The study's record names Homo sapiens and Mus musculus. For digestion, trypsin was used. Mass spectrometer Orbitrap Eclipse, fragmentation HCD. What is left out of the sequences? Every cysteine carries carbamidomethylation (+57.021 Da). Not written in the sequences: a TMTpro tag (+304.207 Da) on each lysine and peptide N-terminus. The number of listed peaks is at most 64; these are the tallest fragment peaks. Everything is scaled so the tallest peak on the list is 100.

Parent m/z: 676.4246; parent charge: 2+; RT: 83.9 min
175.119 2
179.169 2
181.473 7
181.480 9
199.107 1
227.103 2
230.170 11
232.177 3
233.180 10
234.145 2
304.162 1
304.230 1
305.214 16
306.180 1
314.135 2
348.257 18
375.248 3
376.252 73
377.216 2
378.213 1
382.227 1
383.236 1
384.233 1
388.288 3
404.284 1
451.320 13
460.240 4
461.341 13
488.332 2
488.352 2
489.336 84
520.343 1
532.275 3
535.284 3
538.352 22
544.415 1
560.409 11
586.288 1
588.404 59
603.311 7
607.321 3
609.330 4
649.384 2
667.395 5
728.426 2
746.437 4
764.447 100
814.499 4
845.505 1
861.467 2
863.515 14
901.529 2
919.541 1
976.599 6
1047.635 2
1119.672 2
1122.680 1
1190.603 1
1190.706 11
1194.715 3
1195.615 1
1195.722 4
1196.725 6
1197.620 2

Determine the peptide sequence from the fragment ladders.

The precursor at m/z 676.4246 with charge 2+ has a neutral mass of 1350.835 Da.

Start at 19.018 (water plus a proton) and follow the y series from the C-terminus:
y1 451.320: +432.302 = K(+304.21)
y2 538.352: +87.032 = S
y3 667.395: +129.043 = E
y4 764.447: +97.052 = P
y5 863.515: +99.068 = V
y6 976.599: +113.084 = L/I
Gap between the last y ion and the whole peptide (MH+): 375.24 = A with the terminal +304.21

Series: b; read from: N-terminus; start: a proton (1.007):
b1 376.252: +375.245 = A with the terminal +304.21
b2 489.336: +113.084 = L/I
b3 588.404: +99.068 = V
b5 814.499: +226.095 = possibly E + P (order not shown)
b6 901.529: +87.030 = S
Delta mass, final b ion to full peptide (MH+ minus water): 432.30 = K(+304.21)

The match is AIVPESK (calculated mass 1350.837 Da). Note that the steps do not separate L from I.

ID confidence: 99%
Marked peaks:
m/z 199.107: int. PE-CO
m/z 227.103: int. PE
m/z 305.214: cleaved tag
m/z 314.135: int. PES
m/z 348.257: a_1
m/z 376.252: b_1
m/z 451.320: y_1
m/z 461.341: a_2
m/z 489.336: b_2
m/z 520.343: y_2-H2O
m/z 538.352: y_2
m/z 560.409: a_3
m/z 588.404: b_3
m/z 649.384: y_3-H2O
m/z 667.395: y_3
m/z 746.437: y_4-H2O
m/z 764.447: y_4
m/z 814.499: b_5
m/z 845.505: y_5-H2O
m/z 863.515: y_5
m/z 901.529: b_6
m/z 976.599: y_6